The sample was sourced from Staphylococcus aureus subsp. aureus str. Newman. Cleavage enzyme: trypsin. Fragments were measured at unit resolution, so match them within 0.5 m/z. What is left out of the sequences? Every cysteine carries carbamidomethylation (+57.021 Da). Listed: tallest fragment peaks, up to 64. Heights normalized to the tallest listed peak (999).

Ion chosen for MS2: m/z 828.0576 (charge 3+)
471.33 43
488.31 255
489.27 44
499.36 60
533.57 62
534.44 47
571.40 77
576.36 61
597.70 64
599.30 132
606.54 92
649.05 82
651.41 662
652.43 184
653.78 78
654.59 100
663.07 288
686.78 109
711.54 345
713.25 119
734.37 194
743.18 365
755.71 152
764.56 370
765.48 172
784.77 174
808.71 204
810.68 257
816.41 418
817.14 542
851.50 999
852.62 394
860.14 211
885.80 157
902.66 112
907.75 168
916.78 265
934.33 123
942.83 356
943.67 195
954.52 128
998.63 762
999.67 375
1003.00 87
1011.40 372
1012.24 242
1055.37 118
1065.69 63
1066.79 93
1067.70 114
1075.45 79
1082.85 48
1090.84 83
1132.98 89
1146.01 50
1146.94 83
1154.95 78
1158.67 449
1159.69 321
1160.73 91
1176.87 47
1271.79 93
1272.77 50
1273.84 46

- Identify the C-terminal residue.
  R = arginine.

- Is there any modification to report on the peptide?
  No, none.

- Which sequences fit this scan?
  MSDQHNLKEQLCFSLYNAQR (confidence 0.99)

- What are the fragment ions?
  471.33 y4-NH3
488.31 y4
489.27 y4 iso1
599.30 b5
606.54 b10(2+)
651.41 y5
652.43 y5 iso1
663.07 b11(2+)
713.25 b6
743.18 b12(2+)
764.56 y6
765.48 y6 iso1
784.77 y19(3+)
816.41 b13(2+)
851.50 y7
852.62 y7 iso1
860.14 b14(2+)
885.80 y14(2+)
907.75 b15-H2O(2+)
916.78 b15(2+)
942.83 y15(2+)
954.52 b8
998.63 y8
999.67 y8 iso1
1011.40 y16(2+)
1055.37 b17(2+)
1090.84 b18(2+)
1132.98 y18(2+)
1158.67 y9
1159.69 y9 iso1
1271.79 y10
1272.77 y10 iso1

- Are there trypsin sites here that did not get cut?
  Missed cleavages: 1; C-terminal to K8.